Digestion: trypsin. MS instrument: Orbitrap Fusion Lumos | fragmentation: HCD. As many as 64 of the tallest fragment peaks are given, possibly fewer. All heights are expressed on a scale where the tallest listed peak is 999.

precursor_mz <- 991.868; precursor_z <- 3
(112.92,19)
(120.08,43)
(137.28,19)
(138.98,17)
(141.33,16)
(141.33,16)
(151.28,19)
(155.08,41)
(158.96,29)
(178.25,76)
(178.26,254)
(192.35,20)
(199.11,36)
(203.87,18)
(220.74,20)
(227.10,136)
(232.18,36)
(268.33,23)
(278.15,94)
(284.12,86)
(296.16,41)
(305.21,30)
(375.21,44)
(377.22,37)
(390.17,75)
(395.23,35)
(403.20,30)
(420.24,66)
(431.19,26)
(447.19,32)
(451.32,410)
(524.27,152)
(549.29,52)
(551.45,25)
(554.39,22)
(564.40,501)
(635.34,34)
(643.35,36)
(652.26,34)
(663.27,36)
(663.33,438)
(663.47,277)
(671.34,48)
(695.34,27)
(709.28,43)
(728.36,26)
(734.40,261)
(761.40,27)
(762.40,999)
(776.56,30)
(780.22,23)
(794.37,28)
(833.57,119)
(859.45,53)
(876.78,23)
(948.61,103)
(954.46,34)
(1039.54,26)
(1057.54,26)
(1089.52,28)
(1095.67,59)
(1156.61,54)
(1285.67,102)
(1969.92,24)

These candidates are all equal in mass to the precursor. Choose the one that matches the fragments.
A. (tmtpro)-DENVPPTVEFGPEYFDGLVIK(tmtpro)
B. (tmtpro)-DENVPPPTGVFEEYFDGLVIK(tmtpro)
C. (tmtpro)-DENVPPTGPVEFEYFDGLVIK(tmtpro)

Candidate A: (tmtpro)-DENVPPTVEFGPEYFDGLVIK(tmtpro). Matched b and y ions: 15 for A, 12 for B and 13 for C.

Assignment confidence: near certain, 99%
Peak annotations:
  120.08 imm F
  155.08 GP internal
  199.11 PT internal
  227.10 PE internal
  278.15 PPT-H2O internal
  284.12 GPE internal
  296.16 PPT internal
  305.21 whole tag
  390.17 PEY internal
  395.23 VPPT internal
  420.24 b1
  431.19 EFGP internal
  447.19 GPEY internal
  451.32 y1
  524.27 PPTVE internal
  549.29 b2
  564.40 y2
  635.34 a3
  652.26 PEYFD internal
  663.33 b3
  663.47 y3
  671.34 PPTVEF internal
  709.28 PEYFDG internal
  734.40 y10-NH3²⁺
  762.40 b4
  776.56 y4
  833.57 y5
  859.45 b5
  948.61 y6
  1039.54 b7-H2O
  1057.54 b7
  1095.67 y7
  1156.61 b8
  1285.67 b9